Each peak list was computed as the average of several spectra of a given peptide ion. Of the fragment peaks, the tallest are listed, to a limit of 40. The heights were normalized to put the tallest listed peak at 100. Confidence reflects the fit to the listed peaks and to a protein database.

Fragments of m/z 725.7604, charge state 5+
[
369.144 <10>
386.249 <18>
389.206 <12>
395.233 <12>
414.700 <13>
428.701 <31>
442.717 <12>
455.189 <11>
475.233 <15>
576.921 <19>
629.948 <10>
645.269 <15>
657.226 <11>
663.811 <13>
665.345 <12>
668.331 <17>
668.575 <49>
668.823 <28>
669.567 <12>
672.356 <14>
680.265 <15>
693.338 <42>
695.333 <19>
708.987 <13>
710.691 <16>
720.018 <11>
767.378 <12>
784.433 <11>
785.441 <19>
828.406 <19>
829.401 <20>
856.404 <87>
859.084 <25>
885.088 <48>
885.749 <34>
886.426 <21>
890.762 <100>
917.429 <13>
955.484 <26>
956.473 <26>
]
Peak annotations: y6 at 672.36, y7 +L at 785.44, y23³⁺ at 890.76, b4 at 475.23, b6 +FA at 693.34, b7 +Y at 856.40, b7²⁺ at 428.70, b8 +V at 955.48, y12-NH3²⁺ at 695.33, a6 at 665.35, a7 at 828.41, internal PGSDWH at 680.27, a7 iso1 at 829.40, b8 iso1 at 956.47
Potential peptides:
1. SHIHFAYVPGSDWHTQLQNEQNHLLATDLPR 0.60
2. other 0.40

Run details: Taxonomy: Zea mays. MS2 fragmentation method: CID.